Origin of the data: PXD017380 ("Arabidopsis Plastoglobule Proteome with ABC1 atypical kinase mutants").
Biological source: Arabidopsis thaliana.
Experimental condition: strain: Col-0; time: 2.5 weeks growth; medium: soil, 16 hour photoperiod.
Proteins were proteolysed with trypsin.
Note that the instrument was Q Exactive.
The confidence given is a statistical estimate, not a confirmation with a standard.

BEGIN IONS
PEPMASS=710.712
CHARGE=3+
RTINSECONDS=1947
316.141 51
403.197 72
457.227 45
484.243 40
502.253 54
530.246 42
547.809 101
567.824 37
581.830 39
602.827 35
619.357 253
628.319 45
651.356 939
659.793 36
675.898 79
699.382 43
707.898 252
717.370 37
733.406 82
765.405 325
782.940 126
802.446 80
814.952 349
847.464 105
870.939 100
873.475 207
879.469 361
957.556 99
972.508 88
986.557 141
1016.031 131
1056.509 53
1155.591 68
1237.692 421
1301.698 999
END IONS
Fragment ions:
484.243  b5-H2O
502.253  b5
602.827  y11++
628.319  internal PAM[Oxidation]LAQ
651.356  y12++
675.898  y13-CH4SO++
699.382  y13-NH3++
707.898  y13++
733.406  y14-CH4SO++
765.405  y14++
782.940  y15-CH4SO++
802.446  y7
814.952  y15++
847.464  y16-CH4SO++
870.939  y16-NH3++
873.475  y8
879.469  y16++
972.508  y18++
986.557  y9
1016.031  y19++
1237.692  y12-CH4SO
1301.698  y12
Candidate peptides:
1. VSSVEVDLPAM[Oxidation]LAQKDNAVK (prob. 99%)
Mods: oxidation on M11 | Monoisotopic mass: 2129.1038 Da